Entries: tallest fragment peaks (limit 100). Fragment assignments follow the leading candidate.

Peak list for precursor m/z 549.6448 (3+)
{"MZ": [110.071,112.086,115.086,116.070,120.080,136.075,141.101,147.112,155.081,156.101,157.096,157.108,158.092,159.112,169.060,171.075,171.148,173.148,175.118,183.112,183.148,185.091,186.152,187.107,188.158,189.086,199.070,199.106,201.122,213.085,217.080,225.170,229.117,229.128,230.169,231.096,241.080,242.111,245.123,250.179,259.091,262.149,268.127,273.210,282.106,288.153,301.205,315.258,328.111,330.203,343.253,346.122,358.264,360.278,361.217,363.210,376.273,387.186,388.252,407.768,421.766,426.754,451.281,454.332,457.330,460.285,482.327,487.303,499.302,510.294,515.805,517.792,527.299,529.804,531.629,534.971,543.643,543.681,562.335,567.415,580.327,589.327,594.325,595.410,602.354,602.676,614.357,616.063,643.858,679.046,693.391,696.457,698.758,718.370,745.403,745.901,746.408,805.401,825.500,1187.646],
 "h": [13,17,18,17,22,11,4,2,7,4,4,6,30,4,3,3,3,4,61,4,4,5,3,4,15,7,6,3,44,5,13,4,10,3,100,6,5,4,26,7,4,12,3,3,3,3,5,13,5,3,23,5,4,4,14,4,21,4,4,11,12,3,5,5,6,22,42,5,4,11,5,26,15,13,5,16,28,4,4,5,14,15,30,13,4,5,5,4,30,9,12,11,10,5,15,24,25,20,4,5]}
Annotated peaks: 175.118 -> y1 +R, 262.149 -> y2 +S, 361.217 -> y3 +V, 460.285 -> y4 +V, 589.327 -> y5 +E, 718.370 -> y6 +E, 805.401 -> y7 +S, 343.253 -> b1 +[TMT6plex]-L, 250.179 -> b2^2 +R, 421.766 -> b5^2 +ITE, 529.804 -> b7^2 +SE, 1187.646 -> b8 +E, 594.325 -> b8^2, 643.858 -> b9^2 +V, 693.391 -> b10^2 +V, 157.108 -> y1-18, 158.092 -> y1-17, 245.123 -> y2-17, 482.327 -> b2-17, 595.410 -> b3-17, 696.457 -> b4-17, 825.500 -> b5-17, 315.258 -> a1, 543.643 -> precursor-18^3, 328.111 -> ESE-18 internal, 346.122 -> ESE internal, 112.086 -> immonium R-17, 230.169 -> cleaved tag
Matches:
1. [TMT6plex]-LRITESEEVVSR	0.99
Modifications: a TMT 6/10/11-plex tag on the N-terminus
Elemental formula: C67[13C]4H124N19[15N]O24
Monoisotopic mass: 1645.9202 Da
Share of listed intensity explained: 50%
Bond coverage: 9 of 11
Residues whose order the peaks leave open: I3-E5

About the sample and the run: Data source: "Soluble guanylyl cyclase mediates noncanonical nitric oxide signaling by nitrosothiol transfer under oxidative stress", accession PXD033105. Organisms in this study: Mus musculus and Rattus norvegicus. The protein sample was treated with trypsin for digestion. Spectra from Q Exactive HF.